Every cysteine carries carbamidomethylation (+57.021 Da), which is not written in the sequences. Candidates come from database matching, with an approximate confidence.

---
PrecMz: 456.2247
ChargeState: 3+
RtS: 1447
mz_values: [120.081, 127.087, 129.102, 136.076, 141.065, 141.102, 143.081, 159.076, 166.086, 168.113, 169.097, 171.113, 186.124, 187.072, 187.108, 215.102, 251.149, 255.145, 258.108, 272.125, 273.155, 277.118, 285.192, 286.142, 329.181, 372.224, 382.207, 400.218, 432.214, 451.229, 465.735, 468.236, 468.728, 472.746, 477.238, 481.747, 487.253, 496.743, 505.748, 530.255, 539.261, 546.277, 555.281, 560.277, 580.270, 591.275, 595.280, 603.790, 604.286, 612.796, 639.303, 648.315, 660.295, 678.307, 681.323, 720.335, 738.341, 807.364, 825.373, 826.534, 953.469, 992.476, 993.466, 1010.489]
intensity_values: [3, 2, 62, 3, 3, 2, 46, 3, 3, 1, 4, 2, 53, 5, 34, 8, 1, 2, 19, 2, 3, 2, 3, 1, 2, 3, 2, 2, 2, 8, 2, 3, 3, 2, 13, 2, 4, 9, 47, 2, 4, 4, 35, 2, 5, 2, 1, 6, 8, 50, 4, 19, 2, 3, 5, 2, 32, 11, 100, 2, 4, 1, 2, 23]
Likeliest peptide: AADVGKSGTEREF [99%]
Mods: none
Theoretical neutral mass: 1365.6525 Da
Error: -0.1 ppm
Explained intensity: 84%
Bond coverage: 11 of 12
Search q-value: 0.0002
Source protein: ADP/ATP translocase 3 (SLC25A6, P12236)
Organism: Homo sapiens
Neutral mass: 1365.652 Da
Order taken from the database: R11-E12
Peak identities: 120.081 imm(F) | 141.065 int(GT-H2O) | 143.081 b2 | 159.076 int(GT) | 166.086 y1 | 186.124 int(GK) | 187.072 int(AD) | 187.108 int(DV-CO) | 215.102 int(DV) | 255.145 int(GKS-H2O) | 258.108 b3 | 272.125 int(DVG) | 273.155 int(GKS) | 277.118 y2-H2O | 285.192 int(VGK) | 286.142 int(ADV) | 372.224 int(VGKS) | 400.218 int(DVGK) | 451.229 y3 | 468.236 y8-H2O^2 | 468.728 y8-NH3^2 | 477.238 y8^2 | 496.743 y9-H2O^2 | 505.748 y9^2 | 546.277 y10-H2O^2 | 555.281 y10^2 | 580.270 y4 | 603.790 y11-H2O^2 | 604.286 y11-NH3^2 | 612.796 y11^2 | 639.303 y12-H2O^2 | 648.315 y12^2 | 681.323 y5 | 720.335 y6-H2O | 738.341 y6 | 807.364 y7-H2O | 825.373 y7 | 953.469 y8 | 992.476 y9-H2O | 993.466 y9-NH3 | 1010.489 y9

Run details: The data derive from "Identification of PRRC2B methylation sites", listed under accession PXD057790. Source organism: Homo sapiens. Conditions of this sample: strain: HEK 293T; extract: chymotrypsin digest. The protein sample was treated with chymotrypsin for digestion. MS instrument: Q Exactive | fragmentation: HCD.